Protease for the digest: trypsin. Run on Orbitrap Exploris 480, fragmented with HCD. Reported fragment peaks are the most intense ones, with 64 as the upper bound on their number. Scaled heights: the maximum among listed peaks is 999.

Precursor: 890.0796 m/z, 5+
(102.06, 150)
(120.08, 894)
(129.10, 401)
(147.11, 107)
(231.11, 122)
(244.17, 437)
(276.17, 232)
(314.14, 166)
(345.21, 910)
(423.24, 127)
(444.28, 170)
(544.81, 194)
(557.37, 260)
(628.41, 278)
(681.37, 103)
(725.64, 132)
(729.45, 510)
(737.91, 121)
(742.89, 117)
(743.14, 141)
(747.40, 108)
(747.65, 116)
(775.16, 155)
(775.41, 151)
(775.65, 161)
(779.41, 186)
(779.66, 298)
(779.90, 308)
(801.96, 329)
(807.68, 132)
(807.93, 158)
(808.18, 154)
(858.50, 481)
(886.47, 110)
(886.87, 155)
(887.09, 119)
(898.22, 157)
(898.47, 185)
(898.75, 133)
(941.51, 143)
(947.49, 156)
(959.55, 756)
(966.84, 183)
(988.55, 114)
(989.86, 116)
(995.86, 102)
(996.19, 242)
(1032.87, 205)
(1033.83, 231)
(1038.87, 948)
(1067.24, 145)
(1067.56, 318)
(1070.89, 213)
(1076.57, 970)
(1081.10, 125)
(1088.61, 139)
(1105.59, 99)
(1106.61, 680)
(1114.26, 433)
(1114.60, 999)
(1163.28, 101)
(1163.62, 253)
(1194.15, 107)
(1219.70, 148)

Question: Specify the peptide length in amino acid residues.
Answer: A total of 40 residues.

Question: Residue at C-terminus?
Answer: Lysine, written K.

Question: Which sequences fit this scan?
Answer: FKFPIRTTPEGSIKPFEGKPEPGDLESELLFTETALVTPK
Estimated confidence: 99%

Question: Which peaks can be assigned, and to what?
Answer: 1114.60 -> b30³⁺ isotope, 1076.57 -> b29³⁺, 1038.87 -> b28³⁺, 345.21 -> y3, 120.08 -> F immonium, 959.55 -> y9, 1106.61 -> y10, 729.45 -> y7, 858.50 -> y8, 244.17 -> y2, 1114.26 -> b30³⁺, 129.10 -> y1-H2O, 801.96 -> b14²⁺, 628.41 -> y6, 557.37 -> y5, 1163.62 -> b31³⁺ isotope, 276.17 -> b2, 544.81 -> y10-H2O²⁺, 966.84 -> b26³⁺, 444.28 -> y4, 102.06 -> E immonium, 1219.70 -> y11, 1088.61 -> y10-H2O, 423.24 -> b3, 1081.10 -> b19²⁺, 737.91 -> b13²⁺, 988.55 -> b17²⁺, 886.47 -> parent-H2O⁵⁺, 147.11 -> y1, 1194.15 -> b21²⁺, 681.37 -> b12²⁺, 995.86 -> b27³⁺, 1163.28 -> b31³⁺

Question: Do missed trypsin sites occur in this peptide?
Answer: Missed cleavage count: 2; located after K2 and R6.

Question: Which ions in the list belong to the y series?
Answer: y1, y2, y3, y4, y5, y6, y7, y8, y9, y10 and y11.

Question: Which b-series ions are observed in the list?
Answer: b2, b3, b12, b13, b14, b17, b19, b21, b26, b27, b28, b29, b30 and b31.

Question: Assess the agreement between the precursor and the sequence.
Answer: That is an error of +4.6 ppm, since the calculated m/z is 890.0755.